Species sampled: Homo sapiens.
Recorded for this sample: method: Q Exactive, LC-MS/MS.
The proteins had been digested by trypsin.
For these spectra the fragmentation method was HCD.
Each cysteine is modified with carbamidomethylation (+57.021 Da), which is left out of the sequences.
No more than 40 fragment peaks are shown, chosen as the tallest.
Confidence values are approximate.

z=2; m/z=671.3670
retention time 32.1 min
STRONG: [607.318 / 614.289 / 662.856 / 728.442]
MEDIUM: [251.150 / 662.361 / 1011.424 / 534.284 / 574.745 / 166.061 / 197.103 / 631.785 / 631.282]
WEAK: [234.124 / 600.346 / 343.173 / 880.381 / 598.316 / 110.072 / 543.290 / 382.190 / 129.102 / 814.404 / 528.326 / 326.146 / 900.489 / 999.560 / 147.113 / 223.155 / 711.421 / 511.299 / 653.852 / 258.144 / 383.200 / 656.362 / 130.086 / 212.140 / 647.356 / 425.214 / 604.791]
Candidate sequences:
1) [+42.0106]-SGRVGDLSPRQK (almost certain, 99%)
Mods: acetylation on the N-terminus
Chemical formula: C55H96N20O19
Theoretical neutral mass: 1340.7161 Da
Precursor mass error: +2.5 ppm
Bonds covered: 6 of 11
Source protein: SEC14-like protein 2 (SEC14L2, O76054)
Location: 2-13
Organism: Homo sapiens
Stretches of unproven order: S1-R3, G5-D6, L7-S8, P9-R10
Ions assigned:
* 129.102 = y1-H2O
* 130.086 = y1-NH3
* 147.113 = y1
* 258.144 = y2-NH3
* 326.146 = b3-NH3
* 343.173 = b3
* 425.214 = b4-NH3
* 511.299 = y4-NH3
* 528.326 = y4
* 534.284 = b10^2
* 598.316 = b11^2
* 614.289 = b6
* 662.361 = p-H2O^2
* 662.856 = p-NH3^2
* 711.421 = y6-NH3
* 728.442 = y6
* 814.404 = b8
* 900.489 = y8
* 999.560 = y9